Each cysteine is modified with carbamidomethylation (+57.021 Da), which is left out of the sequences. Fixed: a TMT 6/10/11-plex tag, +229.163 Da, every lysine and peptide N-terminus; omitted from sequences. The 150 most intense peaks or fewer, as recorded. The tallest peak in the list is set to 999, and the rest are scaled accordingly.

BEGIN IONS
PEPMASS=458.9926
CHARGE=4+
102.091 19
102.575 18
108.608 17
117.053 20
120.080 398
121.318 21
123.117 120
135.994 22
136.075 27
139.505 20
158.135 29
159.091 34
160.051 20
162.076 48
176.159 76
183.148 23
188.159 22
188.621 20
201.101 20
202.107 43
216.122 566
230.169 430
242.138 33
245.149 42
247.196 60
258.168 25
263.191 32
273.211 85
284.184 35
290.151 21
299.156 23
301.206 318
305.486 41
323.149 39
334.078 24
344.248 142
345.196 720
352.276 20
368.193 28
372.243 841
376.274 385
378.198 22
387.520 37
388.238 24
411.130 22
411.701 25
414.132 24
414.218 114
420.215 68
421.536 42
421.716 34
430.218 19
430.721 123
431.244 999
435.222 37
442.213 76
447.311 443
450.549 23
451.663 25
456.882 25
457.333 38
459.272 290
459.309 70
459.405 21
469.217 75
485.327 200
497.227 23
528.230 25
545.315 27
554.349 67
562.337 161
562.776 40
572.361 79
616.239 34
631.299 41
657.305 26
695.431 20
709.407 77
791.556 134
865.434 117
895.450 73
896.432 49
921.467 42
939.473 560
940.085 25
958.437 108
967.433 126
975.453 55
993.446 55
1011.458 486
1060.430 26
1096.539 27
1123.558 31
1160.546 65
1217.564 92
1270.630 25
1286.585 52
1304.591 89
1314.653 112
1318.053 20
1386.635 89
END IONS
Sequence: AALSTANDIFDAK and a calcium ion in place of two protons (+37.947 Da), position not fixed by the fragments
Conf.: 90%
Protein: Uncharacterized protein (NEMVEDRAFT_v1g207295, A7S5X4); Position in protein: 873-885
Annotated peaks:
- 120.080: imm F
- 230.169: tag ion
- 273.211: a1
- 301.206: b1
- 344.248: a2
- 372.243: b2
- 376.274: y1
- 414.132: internal D[Cation:Ca]IF
- 447.311: y2
- 457.333: a3
- 485.327: b3
- 545.315: y3-17
- 554.349: b4-18
- 562.337: y3
- 572.361: b4
- 631.299: y9^2+
- 709.407: y4
- 958.437: y6-17
- 993.446: b8-18
- 1011.458: b8
- 1160.546: y8
- 1386.635: b11

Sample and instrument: The biological source of the sample is Nematostella vectensis. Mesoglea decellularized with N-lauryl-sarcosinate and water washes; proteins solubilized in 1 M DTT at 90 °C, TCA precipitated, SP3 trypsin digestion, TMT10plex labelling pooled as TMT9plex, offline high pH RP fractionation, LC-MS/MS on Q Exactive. The sample: material: decellularized mesoglea (extracellular matrix). Digestion protease: trypsin. Recorded on Q Exactive.